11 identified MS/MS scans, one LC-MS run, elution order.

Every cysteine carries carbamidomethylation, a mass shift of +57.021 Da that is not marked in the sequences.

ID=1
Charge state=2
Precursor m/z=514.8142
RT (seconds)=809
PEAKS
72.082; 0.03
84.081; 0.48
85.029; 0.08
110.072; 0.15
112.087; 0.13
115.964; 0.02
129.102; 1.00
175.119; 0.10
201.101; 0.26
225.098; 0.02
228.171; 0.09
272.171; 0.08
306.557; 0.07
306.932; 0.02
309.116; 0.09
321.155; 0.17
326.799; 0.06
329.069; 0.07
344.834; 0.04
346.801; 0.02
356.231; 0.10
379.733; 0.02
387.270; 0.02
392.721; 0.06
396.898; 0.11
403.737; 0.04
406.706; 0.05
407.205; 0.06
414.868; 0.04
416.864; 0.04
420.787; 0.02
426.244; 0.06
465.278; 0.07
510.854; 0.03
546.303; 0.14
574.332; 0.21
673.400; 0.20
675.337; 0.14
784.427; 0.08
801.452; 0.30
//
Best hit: VKQVSSKPR 0.99
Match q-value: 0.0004
Measured neutral mass: 1027.614 Da
Residues the ladder does not order: S5-K7
Ion assignments:
175.12  y1
272.17  y2
574.33  y5
673.40  y6
801.45  y7
465.28  y8^2
228.17  b2
356.23  b3
784.43  y7-NH3
392.72  y7-NH3^2
72.08  V immonium
84.08  K-NH3 immonium
112.09  R-NH3 immonium

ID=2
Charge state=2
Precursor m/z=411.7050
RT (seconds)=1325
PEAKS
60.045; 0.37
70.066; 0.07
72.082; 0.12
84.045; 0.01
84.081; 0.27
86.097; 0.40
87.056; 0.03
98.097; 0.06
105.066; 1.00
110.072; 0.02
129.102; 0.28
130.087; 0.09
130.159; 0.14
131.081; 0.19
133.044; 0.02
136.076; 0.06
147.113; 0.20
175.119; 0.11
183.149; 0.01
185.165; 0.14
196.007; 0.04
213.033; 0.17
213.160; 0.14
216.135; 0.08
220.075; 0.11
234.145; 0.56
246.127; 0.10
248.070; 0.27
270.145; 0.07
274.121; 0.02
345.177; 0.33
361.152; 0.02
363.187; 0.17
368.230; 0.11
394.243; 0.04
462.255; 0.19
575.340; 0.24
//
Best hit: SCLVESK 0.99
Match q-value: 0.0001
Measured neutral mass: 821.395 Da
Residues the ladder does not order: S1-C2
Ion assignments:
147.11  y1
234.15  y2
363.19  y3
462.26  y4
575.34  y5
248.07  b2
361.15  b3
129.10  y1-H2O
130.09  y1-NH3
216.14  y2-H2O
345.18  y3-H2O
60.05  a1
220.08  a2
185.17  internal LV-CO
213.16  internal LV
246.13  internal CL-CO
274.12  internal CL
72.08  V immonium
84.05  E-H2O immonium
84.08  K-NH3 immonium
86.10  L/I immonium
133.04  C(cam) immonium

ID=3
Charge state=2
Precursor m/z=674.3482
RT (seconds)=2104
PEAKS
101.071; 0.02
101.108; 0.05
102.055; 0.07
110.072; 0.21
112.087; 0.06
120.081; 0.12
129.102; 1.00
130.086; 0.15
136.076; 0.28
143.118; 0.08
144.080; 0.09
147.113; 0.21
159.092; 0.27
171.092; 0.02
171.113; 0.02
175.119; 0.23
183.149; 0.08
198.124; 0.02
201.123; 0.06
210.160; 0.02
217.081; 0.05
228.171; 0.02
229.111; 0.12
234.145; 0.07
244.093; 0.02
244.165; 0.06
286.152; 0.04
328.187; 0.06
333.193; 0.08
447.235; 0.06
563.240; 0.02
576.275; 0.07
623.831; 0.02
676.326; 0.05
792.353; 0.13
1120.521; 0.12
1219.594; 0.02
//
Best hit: KVNTISEENWK 0.99
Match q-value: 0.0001
Measured neutral mass: 1346.682 Da
Residues the ladder does not order: N3-I5, S6-E7
Ion assignments:
147.11  y1
333.19  y2
447.24  y3
576.28  y4
792.35  y6
1120.52  y9
1219.59  y10
228.17  b2
129.10  y1-H2O
130.09  y1-NH3
210.16  b2-H2O
101.11  a1
102.06  E immonium
159.09  W immonium

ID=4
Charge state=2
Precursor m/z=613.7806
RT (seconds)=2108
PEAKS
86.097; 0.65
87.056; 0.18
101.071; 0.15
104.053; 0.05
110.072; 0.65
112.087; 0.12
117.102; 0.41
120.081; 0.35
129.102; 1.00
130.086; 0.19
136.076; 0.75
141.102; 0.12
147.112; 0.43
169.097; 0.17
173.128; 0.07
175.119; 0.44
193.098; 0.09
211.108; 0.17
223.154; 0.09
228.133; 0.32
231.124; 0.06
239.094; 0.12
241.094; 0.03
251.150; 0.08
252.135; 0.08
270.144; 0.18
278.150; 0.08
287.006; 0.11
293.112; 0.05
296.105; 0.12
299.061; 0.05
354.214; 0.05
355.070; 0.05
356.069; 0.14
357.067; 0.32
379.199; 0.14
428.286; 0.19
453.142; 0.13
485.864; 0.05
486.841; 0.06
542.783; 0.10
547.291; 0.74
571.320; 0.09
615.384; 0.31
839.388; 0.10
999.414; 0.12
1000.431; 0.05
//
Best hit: VQCYEPATMK 0.99
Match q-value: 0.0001
Measured neutral mass: 1225.547 Da
Residues the ladder does not order: V1-Q2, Y4-E5, P6-A7
Ion assignments:
147.11  y1
278.15  y2
379.20  y3
547.29  y5
839.39  y7
999.41  y8
228.13  b2
129.10  y1-H2O
130.09  y1-NH3
211.11  b2-NH3
252.14  internal PAT-H2O
270.14  internal PAT
453.14  internal CYE
101.07  Q immonium
104.05  M immonium
136.08  Y immonium

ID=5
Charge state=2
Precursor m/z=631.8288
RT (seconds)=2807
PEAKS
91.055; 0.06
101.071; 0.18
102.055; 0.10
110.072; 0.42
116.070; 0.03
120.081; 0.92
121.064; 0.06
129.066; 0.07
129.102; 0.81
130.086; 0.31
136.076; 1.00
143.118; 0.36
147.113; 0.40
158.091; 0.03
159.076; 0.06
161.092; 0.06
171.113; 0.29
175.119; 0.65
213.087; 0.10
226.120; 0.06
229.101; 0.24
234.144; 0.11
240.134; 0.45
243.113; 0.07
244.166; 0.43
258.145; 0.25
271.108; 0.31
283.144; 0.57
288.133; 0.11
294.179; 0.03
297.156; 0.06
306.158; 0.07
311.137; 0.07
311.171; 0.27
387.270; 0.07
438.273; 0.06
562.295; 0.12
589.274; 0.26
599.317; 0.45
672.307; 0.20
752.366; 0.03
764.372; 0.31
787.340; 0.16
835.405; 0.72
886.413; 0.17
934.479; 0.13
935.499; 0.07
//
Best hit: GLSAVAMATSAQR 0.99
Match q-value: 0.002
Measured neutral mass: 1261.643 Da
Residues the ladder does not order: G1-L2, M7-A8, T9-Q12
Ion assignments:
175.12  y1
562.30  y5
764.37  y7
835.41  y8
934.48  y9
171.11  b2
258.15  b3
158.09  y1-NH3
240.13  b3-H2O
311.17  b4-H2O
143.12  a2
101.07  Q immonium

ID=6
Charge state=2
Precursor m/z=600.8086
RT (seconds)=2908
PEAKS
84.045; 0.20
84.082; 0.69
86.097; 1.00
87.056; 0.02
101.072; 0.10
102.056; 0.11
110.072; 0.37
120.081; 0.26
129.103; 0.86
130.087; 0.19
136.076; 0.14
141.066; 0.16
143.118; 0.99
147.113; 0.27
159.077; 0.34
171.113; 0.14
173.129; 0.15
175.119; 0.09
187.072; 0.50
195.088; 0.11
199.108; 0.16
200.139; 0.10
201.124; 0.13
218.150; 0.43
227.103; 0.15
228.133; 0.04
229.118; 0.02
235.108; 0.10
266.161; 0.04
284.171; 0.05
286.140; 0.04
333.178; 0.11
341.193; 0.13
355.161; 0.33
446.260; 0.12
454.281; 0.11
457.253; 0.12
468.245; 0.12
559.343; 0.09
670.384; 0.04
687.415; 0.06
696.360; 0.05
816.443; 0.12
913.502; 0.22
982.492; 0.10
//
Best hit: GETPEQILDAK 0.99
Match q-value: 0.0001
Measured neutral mass: 1199.603 Da
Residues the ladder does not order: G1-E2, E5-Q6
Ion assignments:
147.11  y1
218.15  y2
333.18  y3
446.26  y4
559.34  y5
816.44  y7
913.50  y8
457.25  y8^2
187.07  b2
129.10  y1-H2O
130.09  y1-NH3
200.14  y2-H2O
201.12  y2-NH3
670.38  y6-NH3
159.08  a2
355.16  internal PEQ
468.25  internal PEQI
696.36  internal PEQILD
84.05  E-H2O immonium
84.08  K-NH3 immonium
86.10  L/I immonium
101.07  Q immonium
102.06  E immonium

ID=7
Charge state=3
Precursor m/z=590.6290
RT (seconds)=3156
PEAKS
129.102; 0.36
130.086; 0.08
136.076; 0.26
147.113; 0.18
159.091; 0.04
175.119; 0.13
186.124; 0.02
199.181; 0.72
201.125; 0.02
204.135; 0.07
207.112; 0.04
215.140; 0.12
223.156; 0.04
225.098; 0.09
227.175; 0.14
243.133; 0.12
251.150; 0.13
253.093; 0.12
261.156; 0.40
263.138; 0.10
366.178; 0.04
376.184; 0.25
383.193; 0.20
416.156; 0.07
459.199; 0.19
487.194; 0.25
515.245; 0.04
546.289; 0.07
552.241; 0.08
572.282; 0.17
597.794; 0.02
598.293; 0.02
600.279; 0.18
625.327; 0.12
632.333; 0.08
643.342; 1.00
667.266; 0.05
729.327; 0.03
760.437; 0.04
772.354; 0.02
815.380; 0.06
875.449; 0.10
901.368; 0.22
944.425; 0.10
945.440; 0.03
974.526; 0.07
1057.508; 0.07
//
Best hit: LIAYDHLEGDPGLDGGK 0.99
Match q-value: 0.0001
Measured neutral mass: 1768.865 Da
Residues the ladder does not order: A3-D5, G9-D10, G12-L13
Ion assignments:
147.11  y1
204.14  y2
261.16  y3
376.18  y4
546.29  y6
643.34  y7
815.38  y9
944.43  y10
1057.51  y11
597.79  y12^2
772.35  y15^2
227.18  b2
129.10  y1-H2O
130.09  y1-NH3
186.12  y2-H2O
625.33  y7-H2O
199.18  a2
215.14  internal LE-CO
223.16  internal HL-CO
225.10  internal DH-CO
243.13  internal LE
251.15  internal HL
253.09  internal DH
366.18  internal DHL
383.19  internal DPGL
416.16  internal YDH
487.19  internal AYDH
136.08  Y immonium
598.29  y12^2 iso1

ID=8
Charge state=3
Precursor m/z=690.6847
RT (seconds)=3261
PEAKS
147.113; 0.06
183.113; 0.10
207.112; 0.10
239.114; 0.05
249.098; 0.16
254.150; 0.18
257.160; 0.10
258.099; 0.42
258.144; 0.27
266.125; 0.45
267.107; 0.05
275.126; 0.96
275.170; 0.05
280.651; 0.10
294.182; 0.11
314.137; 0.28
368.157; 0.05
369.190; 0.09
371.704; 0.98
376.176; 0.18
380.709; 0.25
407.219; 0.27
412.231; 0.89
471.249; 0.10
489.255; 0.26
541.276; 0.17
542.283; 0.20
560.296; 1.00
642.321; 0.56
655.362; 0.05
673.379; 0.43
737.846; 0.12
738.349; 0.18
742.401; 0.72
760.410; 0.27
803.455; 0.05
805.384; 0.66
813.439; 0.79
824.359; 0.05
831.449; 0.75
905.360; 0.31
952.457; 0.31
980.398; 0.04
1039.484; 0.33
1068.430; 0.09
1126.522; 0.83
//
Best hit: HHTIALSAISSFYTEHQK 0.99
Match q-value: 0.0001
Measured neutral mass: 2069.032 Da
Residues the ladder does not order: none
Ion assignments:
147.11  y1
275.17  y2
412.23  y3
541.28  y4
642.32  y5
805.38  y6
952.46  y7
1039.48  y8
1126.52  y9
275.13  b2
376.18  b3
489.26  b4
560.30  b5
280.65  b5^2
673.38  b6
760.41  b7
380.71  b7^2
831.45  b8
257.16  y2-H2O
258.14  y2-NH3
471.25  b4-H2O
542.28  b5-H2O
655.36  b6-H2O
742.40  b7-H2O
371.70  b7-H2O^2
813.44  b8-H2O
407.22  b8-H2O^2
803.46  a8
239.11  internal HT
249.10  internal EH-H2O
266.13  internal HQ
267.11  internal EH
368.16  internal TEH

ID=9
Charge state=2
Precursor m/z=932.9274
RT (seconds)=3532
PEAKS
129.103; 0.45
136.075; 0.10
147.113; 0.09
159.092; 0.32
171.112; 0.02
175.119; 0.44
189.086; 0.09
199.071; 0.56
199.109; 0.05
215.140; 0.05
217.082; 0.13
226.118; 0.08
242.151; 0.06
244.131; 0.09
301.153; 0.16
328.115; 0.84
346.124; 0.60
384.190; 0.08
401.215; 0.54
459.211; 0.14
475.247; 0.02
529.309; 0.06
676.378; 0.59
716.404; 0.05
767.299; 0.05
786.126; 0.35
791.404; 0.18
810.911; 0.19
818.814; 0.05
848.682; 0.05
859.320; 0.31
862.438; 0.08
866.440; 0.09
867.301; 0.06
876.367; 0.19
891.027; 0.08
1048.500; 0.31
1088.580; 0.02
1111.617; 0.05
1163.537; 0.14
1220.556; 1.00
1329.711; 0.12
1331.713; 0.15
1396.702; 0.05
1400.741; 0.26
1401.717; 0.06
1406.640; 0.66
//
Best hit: DTELWGDDAADFKPER 0.90
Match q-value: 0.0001
Measured neutral mass: 1863.840 Da
Residues the ladder does not order: D1-T2, D8-A9, P14-E15
Ion assignments:
175.12  y1
401.22  y3
529.31  y4
676.38  y5
791.40  y6
862.44  y7
1048.50  y9
1163.54  y10
1220.56  y11
1406.64  y12
217.08  b2
346.12  b3
459.21  b4
384.19  y3-NH3
199.07  b2-H2O
328.12  b3-H2O
189.09  a2
159.09  W immonium

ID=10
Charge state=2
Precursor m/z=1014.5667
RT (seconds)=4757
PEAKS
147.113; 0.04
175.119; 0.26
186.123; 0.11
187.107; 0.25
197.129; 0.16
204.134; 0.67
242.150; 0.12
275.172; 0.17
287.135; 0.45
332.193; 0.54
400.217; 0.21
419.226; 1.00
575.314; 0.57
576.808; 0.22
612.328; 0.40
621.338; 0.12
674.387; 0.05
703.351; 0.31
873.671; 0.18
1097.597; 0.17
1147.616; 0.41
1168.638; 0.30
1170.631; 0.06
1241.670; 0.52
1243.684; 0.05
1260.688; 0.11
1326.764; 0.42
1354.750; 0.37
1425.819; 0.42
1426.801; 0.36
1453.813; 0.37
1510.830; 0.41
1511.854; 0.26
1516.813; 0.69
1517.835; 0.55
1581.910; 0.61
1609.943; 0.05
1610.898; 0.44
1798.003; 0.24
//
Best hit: DVGGAFRPGVLTALVGVSGAGK 0.99
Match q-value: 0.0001
Protein's organism: Arabidopsis thaliana
Measured neutral mass: 2027.119 Da
Residues the ladder does not order: D1-R7, P8-T12
Ion assignments:
147.11  y1
204.13  y2
275.17  y3
332.19  y4
419.23  y5
575.31  y7
674.39  y8
703.35  b7
1170.63  b12
1241.67  b13
621.34  b13^2
1354.75  b14
1453.81  b15
1510.83  b16
186.12  y2-H2O
576.81  b12-H2O^2
612.33  b13-H2O^2
187.11  a2
1425.82  a15

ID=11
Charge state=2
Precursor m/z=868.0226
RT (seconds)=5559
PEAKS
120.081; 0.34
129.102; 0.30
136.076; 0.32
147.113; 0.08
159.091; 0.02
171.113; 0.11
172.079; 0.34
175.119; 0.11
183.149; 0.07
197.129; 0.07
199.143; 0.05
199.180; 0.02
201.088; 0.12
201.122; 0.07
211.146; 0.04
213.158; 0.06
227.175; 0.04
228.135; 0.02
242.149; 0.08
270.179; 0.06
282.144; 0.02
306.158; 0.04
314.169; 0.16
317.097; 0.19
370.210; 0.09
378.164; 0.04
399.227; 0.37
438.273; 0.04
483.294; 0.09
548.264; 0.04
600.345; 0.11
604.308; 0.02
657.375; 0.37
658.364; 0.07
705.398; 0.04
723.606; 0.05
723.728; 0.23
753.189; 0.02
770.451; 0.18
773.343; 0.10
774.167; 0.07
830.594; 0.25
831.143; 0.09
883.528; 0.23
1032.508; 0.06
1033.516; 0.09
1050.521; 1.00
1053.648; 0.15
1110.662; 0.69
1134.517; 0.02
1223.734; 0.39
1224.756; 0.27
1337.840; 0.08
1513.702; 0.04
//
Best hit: VVAEIIGGILLGPSALGR 0.90
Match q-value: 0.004
Measured neutral mass: 1734.031 Da
Residues the ladder does not order: G8-I9, P13-G17
Ion assignments:
175.12  y1
600.35  y6
657.38  y7
770.45  y8
883.53  y9
1053.65  y11
1110.66  y12
1223.73  y13
199.14  b2
270.18  b3
399.23  b4
228.14  internal IGG
242.15  internal ALG
314.17  internal AEI

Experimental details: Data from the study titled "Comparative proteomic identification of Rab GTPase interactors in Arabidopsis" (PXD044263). organism=Arabidopsis thaliana. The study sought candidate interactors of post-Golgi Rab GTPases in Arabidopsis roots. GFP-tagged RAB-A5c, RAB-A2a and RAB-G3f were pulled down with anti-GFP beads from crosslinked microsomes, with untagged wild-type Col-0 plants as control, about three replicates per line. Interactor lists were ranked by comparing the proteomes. Conditions of this sample: strain: Col-0; material: roots; treatment: naphthyl acetic acid; dose: 5 µM; time: 3 days after treatment (17 days growth); medium: 0.3x Murashige and Skoog, 1% sucrose, liquid; extract: anti-GFP co-immunoprecipitation of crosslinked microsomes. Digestion was done with trypsin. Spectra from Q Exactive.